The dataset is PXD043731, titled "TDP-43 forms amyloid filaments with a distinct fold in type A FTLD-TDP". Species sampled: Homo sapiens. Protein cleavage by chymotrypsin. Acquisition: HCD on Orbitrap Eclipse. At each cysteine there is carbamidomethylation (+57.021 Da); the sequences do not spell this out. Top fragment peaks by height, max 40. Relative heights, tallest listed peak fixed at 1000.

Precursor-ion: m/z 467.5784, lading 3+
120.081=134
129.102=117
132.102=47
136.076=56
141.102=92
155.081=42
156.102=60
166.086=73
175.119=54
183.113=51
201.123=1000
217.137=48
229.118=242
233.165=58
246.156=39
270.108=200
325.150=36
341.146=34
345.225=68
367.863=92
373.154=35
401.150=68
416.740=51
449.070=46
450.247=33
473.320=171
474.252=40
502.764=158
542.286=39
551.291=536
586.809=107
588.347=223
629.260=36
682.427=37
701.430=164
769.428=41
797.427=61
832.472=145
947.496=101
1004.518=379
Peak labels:
mz,ion
175.119,y_1+ +R
246.156,y_2+ +A
345.225,y_3+ +V
473.320,y_4+ +K
588.347,y_5+ +D
701.430,y_6+ +L
832.472,y_7+ +M
416.740,y_7++
947.496,y_8+ +D
474.252,y_8++
1004.518,y_9+ +G
502.764,y_9++
551.291,y_10++ +P
367.863,y_10+++
586.809,y_11++ +A
229.118,b_2+ +DI
542.286,y_10-H2O++
201.123,a_2+
155.081,PG internal
270.108,PGD internal
341.146,APGD internal
401.150,PGDM internal
629.260,PGDMLD internal
First choice: DIAPGDMLDKVAR 0.99
Modified residues: none
Elemental formula: C59H101N17O20S
Calculated mass: 1399.7129 Da
Matched intensity: 80%
Protein match: tRNA N6-adenosine threonylcarbamoyltransferase, mitochondrial (OSGEPL1, Q9H4B0)
Organism: Homo sapiens
Precursor neutral mass: 1399.713 Da
Specificity: one end was not made by the enzyme
Order not fixed by the main ion series: D1-I2